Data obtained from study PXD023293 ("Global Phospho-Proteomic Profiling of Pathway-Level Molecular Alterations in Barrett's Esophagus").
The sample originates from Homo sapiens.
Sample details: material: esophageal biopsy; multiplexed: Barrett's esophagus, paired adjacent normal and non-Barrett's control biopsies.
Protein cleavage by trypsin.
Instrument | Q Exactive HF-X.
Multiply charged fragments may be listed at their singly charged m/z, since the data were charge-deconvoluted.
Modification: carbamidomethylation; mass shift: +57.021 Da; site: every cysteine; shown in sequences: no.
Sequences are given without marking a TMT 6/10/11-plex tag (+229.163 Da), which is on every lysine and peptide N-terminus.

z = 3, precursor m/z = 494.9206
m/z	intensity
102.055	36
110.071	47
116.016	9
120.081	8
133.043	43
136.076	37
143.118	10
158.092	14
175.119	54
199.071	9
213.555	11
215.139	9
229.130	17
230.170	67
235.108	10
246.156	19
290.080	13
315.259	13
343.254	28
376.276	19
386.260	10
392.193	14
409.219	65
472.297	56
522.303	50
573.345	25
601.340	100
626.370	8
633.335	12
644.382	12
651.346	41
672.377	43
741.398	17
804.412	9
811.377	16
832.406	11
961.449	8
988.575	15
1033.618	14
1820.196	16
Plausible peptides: {"IEEACEIYAR": "99%"}
Mods: only the fixed ones
Chemical formula: C61[13C]4H104N15[15N]O21S
Monoisotopic mass: 1481.7387 Da
Mass error: +0.8 ppm
Intensity explained: 80%
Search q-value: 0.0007
What each peak is: imm(E) = 102.055 | imm(C(cam)) = 133.043 | imm(Y) = 136.076 | y1-NH3 = 158.092 | y1 = 175.119 | y2-NH3 = 229.130 | intact tag = 230.170 | YA internal = 235.108 | y2 = 246.156 | CE internal = 290.080 | a1 = 315.259 | b1 = 343.254 | y3-NH3 = 392.193 | y3 = 409.219 | b2 = 472.297 | y4 = 522.303 | a3 = 573.345 | b3 = 601.340 | y5-H2O = 633.335 | a4 = 644.382 | y5 = 651.346 | b4 = 672.377 | a5 = 804.412 | y6 = 811.377 | b5 = 832.406 | b6 = 961.449